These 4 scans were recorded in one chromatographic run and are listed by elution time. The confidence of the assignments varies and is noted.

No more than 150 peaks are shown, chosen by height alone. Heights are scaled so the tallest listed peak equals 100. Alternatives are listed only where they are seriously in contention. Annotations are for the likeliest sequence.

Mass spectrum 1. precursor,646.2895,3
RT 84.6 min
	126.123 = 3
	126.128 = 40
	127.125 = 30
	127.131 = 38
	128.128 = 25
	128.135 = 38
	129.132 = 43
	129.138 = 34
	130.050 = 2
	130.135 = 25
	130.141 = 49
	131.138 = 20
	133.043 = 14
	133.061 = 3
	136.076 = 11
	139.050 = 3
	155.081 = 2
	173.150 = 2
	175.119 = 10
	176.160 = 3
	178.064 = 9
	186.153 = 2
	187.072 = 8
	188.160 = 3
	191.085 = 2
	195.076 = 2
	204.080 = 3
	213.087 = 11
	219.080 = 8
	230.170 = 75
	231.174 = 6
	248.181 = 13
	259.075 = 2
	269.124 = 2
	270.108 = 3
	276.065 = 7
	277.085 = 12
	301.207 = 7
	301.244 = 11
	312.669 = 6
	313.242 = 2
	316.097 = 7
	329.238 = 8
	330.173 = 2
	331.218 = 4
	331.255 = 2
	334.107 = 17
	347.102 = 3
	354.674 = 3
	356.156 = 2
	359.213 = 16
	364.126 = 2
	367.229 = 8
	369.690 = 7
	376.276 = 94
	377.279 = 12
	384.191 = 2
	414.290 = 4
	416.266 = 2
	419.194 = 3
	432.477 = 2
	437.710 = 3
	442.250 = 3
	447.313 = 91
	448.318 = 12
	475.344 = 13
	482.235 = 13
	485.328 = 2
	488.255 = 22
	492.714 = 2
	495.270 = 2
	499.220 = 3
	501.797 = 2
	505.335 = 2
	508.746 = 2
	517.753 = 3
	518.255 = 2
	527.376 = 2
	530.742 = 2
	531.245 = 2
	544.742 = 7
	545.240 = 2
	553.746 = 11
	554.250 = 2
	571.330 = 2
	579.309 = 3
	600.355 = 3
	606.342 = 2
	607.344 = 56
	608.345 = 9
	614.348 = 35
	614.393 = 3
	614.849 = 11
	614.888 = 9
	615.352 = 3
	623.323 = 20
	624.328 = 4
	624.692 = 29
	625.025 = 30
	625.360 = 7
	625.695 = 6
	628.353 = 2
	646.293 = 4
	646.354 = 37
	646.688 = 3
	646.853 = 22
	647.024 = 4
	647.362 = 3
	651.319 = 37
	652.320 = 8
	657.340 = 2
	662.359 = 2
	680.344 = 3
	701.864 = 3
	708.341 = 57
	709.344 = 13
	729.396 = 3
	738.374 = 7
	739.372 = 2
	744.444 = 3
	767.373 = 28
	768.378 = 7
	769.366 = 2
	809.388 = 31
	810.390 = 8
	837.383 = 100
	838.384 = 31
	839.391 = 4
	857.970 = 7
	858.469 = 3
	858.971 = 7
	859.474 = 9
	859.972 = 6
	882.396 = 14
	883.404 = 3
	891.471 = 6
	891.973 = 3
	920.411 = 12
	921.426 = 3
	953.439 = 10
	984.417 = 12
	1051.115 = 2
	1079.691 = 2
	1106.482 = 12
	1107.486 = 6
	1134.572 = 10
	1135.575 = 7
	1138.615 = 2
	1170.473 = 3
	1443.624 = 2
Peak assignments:
376.276 y1 +K(+229.16)
447.313 y2 +A
607.344 y3 +C(+57.02)
767.373 y4 +C(+57.02)
384.191 y4++
882.396 y5 +D
953.439 y6 +A
359.213 b1 +(+229.16)-E
488.255 b2 +T(+27.99)
651.319 b3 +Y
708.341 b4 +G
837.383 b5 +E
984.417 b6 +M(+15.99)
1170.473 b8 +AD
1106.482 b8-CH4SO
331.218 a1
623.323 a3
680.344 a4
809.388 a5
187.072 internal-GE
191.085 internal-M(+15.99)A-CO
219.080 internal-M(+15.99)A
259.075 internal-EM(+15.99)-H2O
276.065 internal-DC(+57.02)
277.085 internal-EM(+15.99)
316.097 internal-GEM(+15.99)-H2O
334.107 internal-GEM(+15.99)
347.102 internal-ADC(+57.02)
133.043 imm(C(cam))
136.076 imm(Y)
230.170 intact tag
126.123 tag reporter
126.128 tag reporter
127.125 tag reporter
127.131 tag reporter
128.128 tag reporter
128.135 tag reporter
129.132 tag reporter
129.138 tag reporter
130.135 tag reporter
130.141 tag reporter
131.138 tag reporter
231.174 intact tag iso1
377.279 y1 iso1
448.318 y2 iso1
608.345 y3 iso1
624.328 a3 iso1
652.320 b3 iso1
709.344 b4 iso1
768.378 y4 iso1
810.390 a5 iso1
838.384 b5 iso1
839.391 b5 iso2
883.404 y5 iso1
1107.486 b8-CH4SO iso1
Match: (+229.16)-ET(+27.99)YGEM(+15.99)ADC(+57.02)C(+57.02)AK(+229.16) (confidence 90%)
Molecular formula: C73[13C]8H127N17[15N]2O29S3
Precursor error: +2.5 ppm
Matched intensity: 69%
Bond coverage: 11 of 11
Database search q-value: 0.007
Protein match: Albumin (ALB, P02768)
Order taken from the database: none

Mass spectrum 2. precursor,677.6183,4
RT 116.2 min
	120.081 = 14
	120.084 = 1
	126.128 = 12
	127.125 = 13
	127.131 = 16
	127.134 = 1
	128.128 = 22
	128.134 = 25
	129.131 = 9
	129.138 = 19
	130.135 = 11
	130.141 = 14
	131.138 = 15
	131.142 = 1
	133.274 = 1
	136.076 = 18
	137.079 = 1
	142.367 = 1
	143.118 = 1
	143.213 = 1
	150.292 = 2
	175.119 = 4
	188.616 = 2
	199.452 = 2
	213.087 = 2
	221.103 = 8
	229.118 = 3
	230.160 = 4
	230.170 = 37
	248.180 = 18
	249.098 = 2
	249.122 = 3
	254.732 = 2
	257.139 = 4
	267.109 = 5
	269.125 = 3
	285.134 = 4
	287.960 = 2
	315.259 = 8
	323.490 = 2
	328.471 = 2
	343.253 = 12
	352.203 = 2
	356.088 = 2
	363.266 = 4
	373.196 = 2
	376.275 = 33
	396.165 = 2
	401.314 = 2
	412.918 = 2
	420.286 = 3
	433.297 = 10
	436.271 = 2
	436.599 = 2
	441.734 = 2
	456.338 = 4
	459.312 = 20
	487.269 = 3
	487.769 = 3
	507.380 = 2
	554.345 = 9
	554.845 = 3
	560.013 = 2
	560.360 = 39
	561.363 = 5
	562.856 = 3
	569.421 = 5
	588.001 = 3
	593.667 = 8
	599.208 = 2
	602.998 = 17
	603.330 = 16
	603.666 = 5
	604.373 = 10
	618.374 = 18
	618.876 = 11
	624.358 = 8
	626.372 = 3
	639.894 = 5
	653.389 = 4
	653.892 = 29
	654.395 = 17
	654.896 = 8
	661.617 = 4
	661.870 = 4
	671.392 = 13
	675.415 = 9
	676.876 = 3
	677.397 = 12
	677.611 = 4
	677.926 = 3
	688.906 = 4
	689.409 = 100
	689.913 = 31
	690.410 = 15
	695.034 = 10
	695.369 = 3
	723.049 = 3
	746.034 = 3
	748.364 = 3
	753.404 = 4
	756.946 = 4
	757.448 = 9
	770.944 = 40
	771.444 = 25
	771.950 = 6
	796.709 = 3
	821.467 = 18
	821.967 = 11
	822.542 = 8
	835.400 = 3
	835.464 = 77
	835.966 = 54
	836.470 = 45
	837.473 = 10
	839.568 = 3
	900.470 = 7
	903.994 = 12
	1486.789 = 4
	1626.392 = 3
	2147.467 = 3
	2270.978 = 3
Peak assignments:
376.275 y1 +K(+229.16)
624.358 y3 +TM(+15.99)
753.404 y4 +E
900.470 y5 +F
343.253 b1 +(+229.16)-I
456.338 b2 +L
569.421 b3 +L
363.266 b4++ +R
839.568 b5 +N
420.286 b5++
554.345 b8++ +PGN
618.374 b9++ +Q
653.892 b10++ +A
689.409 b11++ +A
770.944 b12++ +Y
835.464 b13++ +E
903.994 b14++ +H
602.998 b14+++
695.034 b16+++ +FE
459.312 y2-CH4SO
560.360 y3-CH4SO
836.470 y5-CH4SO
441.734 y5-H2O++
822.542 b5-NH3
315.259 a1
249.098 internal-EH-H2O
257.139 internal-HF-CO
267.109 internal-EH
269.125 internal-NPG
285.134 internal-HF
120.081 imm(F)
136.076 imm(Y)
230.170 intact tag
126.128 tag reporter
127.125 tag reporter
127.131 tag reporter
127.134 tag reporter
128.128 tag reporter
128.134 tag reporter
129.131 tag reporter
129.138 tag reporter
130.135 tag reporter
130.141 tag reporter
131.138 tag reporter
131.142 tag reporter
137.079 imm(Y) iso1
554.845 b8++ iso1
561.363 y3-CH4SO iso1
603.330 b14+++ iso1
603.666 b14+++ iso2
618.876 b9++ iso1
654.395 b10++ iso1
654.896 b10++ iso2
689.913 b11++ iso1
690.410 b11++ iso2
695.369 b16+++ iso1
771.444 b12++ iso1
771.950 b12++ iso2
835.966 b13++ iso1
837.473 y5-CH4SO iso1
Match: (+229.16)-ILLRNPGNQAAYEHFETM(+15.99)K(+229.16) isolated at M+1 (confidence 99%)
Molecular formula: C115[13C]8H194N30[15N]2O34S
Matched intensity: 79%
Bond coverage: 15 of 18
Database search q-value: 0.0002
Protein match: Vinculin (VCL, P18206)
Order taken from the database: P6-N8, T17-M18

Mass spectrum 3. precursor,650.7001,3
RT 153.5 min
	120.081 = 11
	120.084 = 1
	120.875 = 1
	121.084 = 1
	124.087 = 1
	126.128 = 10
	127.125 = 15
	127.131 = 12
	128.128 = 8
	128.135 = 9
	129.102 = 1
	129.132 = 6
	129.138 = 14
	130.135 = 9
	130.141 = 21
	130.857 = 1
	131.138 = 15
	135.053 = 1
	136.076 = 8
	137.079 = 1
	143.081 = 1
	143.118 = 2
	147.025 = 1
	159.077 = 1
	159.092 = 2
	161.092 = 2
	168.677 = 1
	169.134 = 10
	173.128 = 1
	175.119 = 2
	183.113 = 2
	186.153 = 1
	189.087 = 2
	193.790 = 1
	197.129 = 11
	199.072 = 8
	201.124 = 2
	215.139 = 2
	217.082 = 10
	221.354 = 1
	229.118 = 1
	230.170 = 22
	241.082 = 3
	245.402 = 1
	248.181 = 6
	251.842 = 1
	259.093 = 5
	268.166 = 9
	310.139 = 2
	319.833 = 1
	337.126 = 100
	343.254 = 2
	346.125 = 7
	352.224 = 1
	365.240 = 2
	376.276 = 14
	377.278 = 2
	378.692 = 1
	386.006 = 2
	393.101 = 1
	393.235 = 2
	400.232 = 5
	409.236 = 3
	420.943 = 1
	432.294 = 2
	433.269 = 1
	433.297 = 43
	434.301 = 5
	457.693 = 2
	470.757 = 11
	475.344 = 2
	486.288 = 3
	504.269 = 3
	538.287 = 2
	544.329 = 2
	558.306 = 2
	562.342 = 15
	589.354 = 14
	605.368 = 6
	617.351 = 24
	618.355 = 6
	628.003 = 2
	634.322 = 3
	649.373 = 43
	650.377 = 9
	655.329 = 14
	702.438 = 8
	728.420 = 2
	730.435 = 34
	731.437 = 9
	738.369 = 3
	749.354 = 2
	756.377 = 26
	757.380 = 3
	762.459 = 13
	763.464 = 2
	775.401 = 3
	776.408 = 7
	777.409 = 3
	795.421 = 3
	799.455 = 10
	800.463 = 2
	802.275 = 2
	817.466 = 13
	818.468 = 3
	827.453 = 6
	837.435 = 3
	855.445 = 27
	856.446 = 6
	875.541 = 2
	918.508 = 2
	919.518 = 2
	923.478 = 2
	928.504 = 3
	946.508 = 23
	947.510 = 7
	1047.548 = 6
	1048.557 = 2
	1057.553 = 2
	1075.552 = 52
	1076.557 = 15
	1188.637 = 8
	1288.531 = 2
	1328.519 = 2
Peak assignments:
376.276 y1 +K(+229.16)
433.297 y2 +G
562.342 y3 +E
762.459 y5 +IS
875.541 y6 +L
504.269 b2 +(+229.16)-Q(-17.03)Y
617.351 b3 +I
730.435 b4 +I
817.466 b5 +S
946.508 b6 +E
1075.552 b7 +E
1188.637 b8 +L
544.329 y3-H2O
558.306 y8-H2O++
799.455 b5-H2O
928.504 b6-H2O
589.354 a3
702.438 a4
918.508 a6
173.128 internal-IS-CO
183.113 internal-IS-H2O
189.087 internal-SE-CO
199.072 internal-SE-H2O
201.124 internal-IS
217.082 internal-SE
241.082 internal-EE-H2O
259.093 internal-EE
346.125 internal-SEE
136.076 imm(Y)
230.170 intact tag
126.128 tag reporter
127.125 tag reporter
127.131 tag reporter
128.128 tag reporter
128.135 tag reporter
129.132 tag reporter
129.138 tag reporter
130.135 tag reporter
130.141 tag reporter
131.138 tag reporter
137.079 imm(Y) iso1
377.278 y1 iso1
434.301 y2 iso1
618.355 b3 iso1
731.437 b4 iso1
763.464 y5 iso1
800.463 b5-H2O iso1
818.468 b5 iso1
947.510 b6 iso1
1076.557 b7 iso1
Match: (+229.16)-Q(-17.03)YIISEELISEGK(+229.16) (confidence 70%)

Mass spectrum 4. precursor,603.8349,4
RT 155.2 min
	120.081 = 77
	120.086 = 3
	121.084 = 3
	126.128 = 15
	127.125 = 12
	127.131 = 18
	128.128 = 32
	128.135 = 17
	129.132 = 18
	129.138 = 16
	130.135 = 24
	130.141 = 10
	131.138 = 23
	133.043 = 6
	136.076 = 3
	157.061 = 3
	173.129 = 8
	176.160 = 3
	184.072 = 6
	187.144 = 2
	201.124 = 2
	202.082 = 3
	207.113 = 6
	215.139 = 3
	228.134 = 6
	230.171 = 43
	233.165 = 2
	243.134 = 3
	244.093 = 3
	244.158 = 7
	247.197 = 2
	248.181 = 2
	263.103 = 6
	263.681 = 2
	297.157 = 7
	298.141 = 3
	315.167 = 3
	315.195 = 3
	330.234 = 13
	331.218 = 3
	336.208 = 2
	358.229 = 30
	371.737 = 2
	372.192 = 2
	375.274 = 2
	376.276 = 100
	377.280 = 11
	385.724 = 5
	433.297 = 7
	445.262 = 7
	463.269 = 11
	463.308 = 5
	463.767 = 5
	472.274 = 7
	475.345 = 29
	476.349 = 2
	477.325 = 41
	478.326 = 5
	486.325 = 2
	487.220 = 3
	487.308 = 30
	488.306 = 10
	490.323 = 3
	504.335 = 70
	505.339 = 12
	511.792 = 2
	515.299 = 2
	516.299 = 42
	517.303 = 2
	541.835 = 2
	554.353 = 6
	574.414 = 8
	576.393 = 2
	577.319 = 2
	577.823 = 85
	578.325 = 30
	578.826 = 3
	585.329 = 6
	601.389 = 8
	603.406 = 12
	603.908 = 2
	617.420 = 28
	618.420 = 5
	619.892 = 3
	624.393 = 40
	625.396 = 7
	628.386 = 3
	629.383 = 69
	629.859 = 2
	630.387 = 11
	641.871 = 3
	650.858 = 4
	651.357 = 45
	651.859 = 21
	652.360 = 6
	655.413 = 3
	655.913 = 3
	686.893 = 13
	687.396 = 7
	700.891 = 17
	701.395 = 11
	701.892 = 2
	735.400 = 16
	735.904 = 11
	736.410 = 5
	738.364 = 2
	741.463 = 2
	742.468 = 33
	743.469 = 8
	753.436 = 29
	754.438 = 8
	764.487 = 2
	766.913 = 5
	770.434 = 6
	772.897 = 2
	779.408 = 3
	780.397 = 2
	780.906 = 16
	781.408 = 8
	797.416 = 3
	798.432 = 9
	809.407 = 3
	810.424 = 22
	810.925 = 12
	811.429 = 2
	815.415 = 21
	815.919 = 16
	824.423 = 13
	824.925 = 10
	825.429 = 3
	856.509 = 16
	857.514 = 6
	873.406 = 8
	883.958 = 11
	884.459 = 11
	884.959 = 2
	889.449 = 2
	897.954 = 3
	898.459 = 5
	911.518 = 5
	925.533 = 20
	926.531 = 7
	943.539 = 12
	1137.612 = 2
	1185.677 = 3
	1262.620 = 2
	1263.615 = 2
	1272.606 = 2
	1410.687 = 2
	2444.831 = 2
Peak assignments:
376.276 y1 +K(+229.16)
504.335 y2 +Q
617.420 y3 +L
764.487 y4 +F
358.229 b1 +(+229.16)-Q
554.353 b3 +PV
577.823 b8++
651.357 b9++ +F
700.891 b10++ +V
780.906 b11++ +C(+57.02)
824.423 b12++ +S
897.954 b13++ +F
486.325 y2-H2O
487.308 y2-NH3
244.158 y2-NH3++
511.792 b7-NH3++
1137.612 b8-NH3
815.415 b12-H2O++
889.449 b13-NH3++
330.234 a1
263.103 internal-DF
120.081 imm(F)
133.043 imm(C(cam))
230.171 intact tag
126.128 tag reporter
127.125 tag reporter
127.131 tag reporter
128.128 tag reporter
128.135 tag reporter
129.132 tag reporter
129.138 tag reporter
130.135 tag reporter
130.141 tag reporter
131.138 tag reporter
121.084 imm(F) iso1
377.280 y1 iso1
505.339 y2 iso1
578.325 b8++ iso1
578.826 b8++ iso2
618.420 y3 iso1
651.859 b9++ iso1
652.360 b9++ iso2
701.395 b10++ iso1
701.892 b10++ iso2
781.408 b11++ iso1
815.919 b12-H2O++ iso1
824.925 b12++ iso1
825.429 b12++ iso2
898.459 b13++ iso1
Match: (+229.16)-QPVSERLDFVC(+57.02)SFLQK(+229.16) isolated at M+1 (confidence 99%)
Molecular formula: C103[13C]8H177N25[15N]2O30S
Matched intensity: 55%
Bond coverage: 10 of 15
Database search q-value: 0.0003
Protein match: Nuclear mitotic apparatus protein 1 (NUMA1, Q14980)
Order taken from the database: P2-V3, S4-D8

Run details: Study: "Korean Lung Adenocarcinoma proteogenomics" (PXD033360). Species sampled: Homo sapiens. The peptides come from proteins digested with trypsin. Instrument: Q Exactive (fragmentation by HCD).